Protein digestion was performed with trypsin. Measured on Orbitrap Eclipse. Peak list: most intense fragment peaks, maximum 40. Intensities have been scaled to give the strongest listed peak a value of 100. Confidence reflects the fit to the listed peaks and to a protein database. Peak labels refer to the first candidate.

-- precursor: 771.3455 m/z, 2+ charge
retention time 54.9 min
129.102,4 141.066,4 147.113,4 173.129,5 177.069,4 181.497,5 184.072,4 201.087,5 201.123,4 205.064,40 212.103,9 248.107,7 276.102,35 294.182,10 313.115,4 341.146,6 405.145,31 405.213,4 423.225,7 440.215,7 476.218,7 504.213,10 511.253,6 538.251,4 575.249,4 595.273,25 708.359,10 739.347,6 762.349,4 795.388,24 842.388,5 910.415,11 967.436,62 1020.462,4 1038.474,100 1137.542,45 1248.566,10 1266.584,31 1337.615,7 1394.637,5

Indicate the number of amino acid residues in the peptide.
Residues: 15.

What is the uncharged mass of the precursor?
Computed: 1540.676 Da. Method: (m/z − 1.00728) × 2.

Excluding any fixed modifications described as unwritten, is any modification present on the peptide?
Yes, it bears oxidation on M1.

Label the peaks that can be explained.
y1-H2O (129.102), b2-CH4SO (141.066), y1 (147.113), internal-SI-CO (173.129), a2 (177.069), internal-AE (201.087), internal-SI (201.123), b2 (205.064), b3-CH4SO (212.103), a3 (248.107), b3 (276.102), y2 (294.182), b4-CH4SO (341.146), b4 (405.145), y3-H2O (405.213), y3 (423.225), b5-CH4SO (440.215), a5 (476.218), b5 (504.213), b6-CH4SO (511.253), y4 (538.251), b6 (575.249), y5 (595.273), y6 (708.359), prec-CH4SO++ (739.347), y7 (795.388), y8 (910.415), y9 (967.436), y10-H2O (1020.462), y10 (1038.474), y11 (1137.542), y12-H2O (1248.566), y12 (1266.584), y13 (1337.615), y14 (1394.637)

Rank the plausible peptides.
M(ox)GAEVAGDSIGDEFK
Est. probability: 99%

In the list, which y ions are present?
y1, y2, y3, y4, y5, y6, y7, y8, y9, y10, y11, y12, y13 and y14.

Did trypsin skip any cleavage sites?
None present.

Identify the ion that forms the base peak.
The m/z 1038.474 peak is y10, meaning the last 10 residues (AGDSIGDEFK), charge 1+.